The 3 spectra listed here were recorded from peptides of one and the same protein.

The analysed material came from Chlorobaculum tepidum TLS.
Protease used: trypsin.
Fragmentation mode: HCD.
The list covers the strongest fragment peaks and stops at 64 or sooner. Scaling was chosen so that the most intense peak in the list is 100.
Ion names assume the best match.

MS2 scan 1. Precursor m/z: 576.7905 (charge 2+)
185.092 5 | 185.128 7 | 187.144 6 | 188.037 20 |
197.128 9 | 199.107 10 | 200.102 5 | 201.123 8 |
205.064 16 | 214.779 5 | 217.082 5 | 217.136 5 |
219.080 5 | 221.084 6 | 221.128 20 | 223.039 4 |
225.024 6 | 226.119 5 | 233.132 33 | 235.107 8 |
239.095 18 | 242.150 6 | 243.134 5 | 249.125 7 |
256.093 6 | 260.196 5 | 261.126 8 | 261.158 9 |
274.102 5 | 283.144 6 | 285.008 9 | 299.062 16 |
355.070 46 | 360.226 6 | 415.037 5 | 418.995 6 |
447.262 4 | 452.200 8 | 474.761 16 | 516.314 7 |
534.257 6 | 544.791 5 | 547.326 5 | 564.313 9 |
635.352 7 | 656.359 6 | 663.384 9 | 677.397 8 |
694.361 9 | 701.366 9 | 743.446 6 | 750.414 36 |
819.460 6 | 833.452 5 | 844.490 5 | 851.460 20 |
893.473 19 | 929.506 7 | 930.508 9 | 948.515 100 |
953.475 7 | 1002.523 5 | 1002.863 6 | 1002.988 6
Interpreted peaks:
y4	516.31
y5 +F	663.38
y6 +S	750.41
y7 +T	851.46
y8 +P	948.52
y8++	474.76
b2 +GM(ox)	205.06
y7-H2O	833.45
y8-H2O	930.51
precursor-CH4SO++	544.79
Rank 1: GM(ox)PTSFLIDR
Confidence in the match: very strong, 99%
Further peaks fit a co-eluting peptide: M(ox)ISELGFVNK, charge 2, m/z 577.30; its peaks: b2 261.13, y2 261.16, y3 360.23, y5 564.31, y6 677.40, y8 893.47

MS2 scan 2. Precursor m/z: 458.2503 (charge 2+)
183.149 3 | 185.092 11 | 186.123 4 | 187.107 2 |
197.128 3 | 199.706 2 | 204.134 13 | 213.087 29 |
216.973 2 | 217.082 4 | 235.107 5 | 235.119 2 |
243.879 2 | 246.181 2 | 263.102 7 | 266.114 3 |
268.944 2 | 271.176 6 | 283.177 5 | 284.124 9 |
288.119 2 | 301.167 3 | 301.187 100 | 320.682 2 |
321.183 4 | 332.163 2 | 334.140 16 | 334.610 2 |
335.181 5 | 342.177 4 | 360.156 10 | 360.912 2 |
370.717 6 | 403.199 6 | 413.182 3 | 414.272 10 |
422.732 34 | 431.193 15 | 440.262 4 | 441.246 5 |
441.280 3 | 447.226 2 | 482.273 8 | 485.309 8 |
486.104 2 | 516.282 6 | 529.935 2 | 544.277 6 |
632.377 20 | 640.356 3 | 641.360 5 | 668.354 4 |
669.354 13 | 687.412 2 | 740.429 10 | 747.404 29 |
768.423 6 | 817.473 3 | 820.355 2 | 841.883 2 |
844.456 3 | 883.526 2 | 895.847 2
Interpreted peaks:
y2 +GK	204.13
y3 +P	301.19
y4 +L	414.27
y5 +A	485.31
y6 +F	632.38
y7 +D	747.40
y8 +P	844.46
y8++	422.73
b3 +APD	284.12
b4 +F	431.19
y2-H2O	186.12
y2-NH3	187.11
y3-H2O	283.18
b3-H2O	266.11
b4-H2O	413.18
a4	403.20
internal-PD-CO	185.09
internal-PD	213.09
internal-DF-CO	235.11
internal-DF	263.10
internal-DFA	334.14
internal-PDF	360.16
internal-DFAL	447.23
internal-PDFAL	544.28
Rank 1: APDFALPGK
Confidence in the match: very strong, 99%

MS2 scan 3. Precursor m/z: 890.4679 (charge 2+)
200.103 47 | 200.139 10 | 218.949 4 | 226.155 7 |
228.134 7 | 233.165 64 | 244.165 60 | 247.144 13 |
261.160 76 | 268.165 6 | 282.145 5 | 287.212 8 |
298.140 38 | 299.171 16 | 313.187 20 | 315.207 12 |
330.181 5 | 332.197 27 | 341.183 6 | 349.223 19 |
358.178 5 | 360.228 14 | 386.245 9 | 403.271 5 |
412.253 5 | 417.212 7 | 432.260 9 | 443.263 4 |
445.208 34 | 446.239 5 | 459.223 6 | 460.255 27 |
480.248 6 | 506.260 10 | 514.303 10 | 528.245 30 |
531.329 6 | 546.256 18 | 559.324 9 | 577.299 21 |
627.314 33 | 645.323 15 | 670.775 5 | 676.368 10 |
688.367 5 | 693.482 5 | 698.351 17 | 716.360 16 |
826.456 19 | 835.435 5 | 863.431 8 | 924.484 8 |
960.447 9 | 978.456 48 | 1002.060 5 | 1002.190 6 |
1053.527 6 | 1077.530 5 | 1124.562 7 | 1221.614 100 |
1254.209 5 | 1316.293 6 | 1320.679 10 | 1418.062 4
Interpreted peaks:
y2 +PK	244.17
y4 +FD	506.26
y5 +A	577.30
y6 +V	676.37
y8 +FT	924.48
y9 +E	1053.53
y10 +A	1124.56
y11 +P	1221.61
y12 +V	1320.68
b2 +FL	261.16
b3 +A	332.20
b4 +Q	460.26
b5 +V	559.32
y2-H2O	226.16
y3-H2O	341.18
y13-NH3++	716.36
a2	233.17
a4	432.26
a5	531.33
internal-AQ	200.10
internal-QV-CO	200.14
internal-QV	228.13
internal-VPA	268.17
internal-PAE	298.14
internal-AQV	299.17
internal-LAQ	313.19
internal-LAQV	412.25
internal-PAEF	445.21
internal-PAEFT	546.26
internal-PAEFTV	645.32
Rank 1: FLAQVPAEFTVAFDPK
Confidence in the match: very strong, 99%

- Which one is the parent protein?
  Thiol:disulfide interchange protein DsbE, putative (CT1072, Q8KDH8).

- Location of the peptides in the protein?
  APDFALPGK (35-43), FLAQVPAEFTVAFDPK (105-120), GMPTSFLIDR (131-140).

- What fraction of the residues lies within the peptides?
  21% (35 of 170 residues).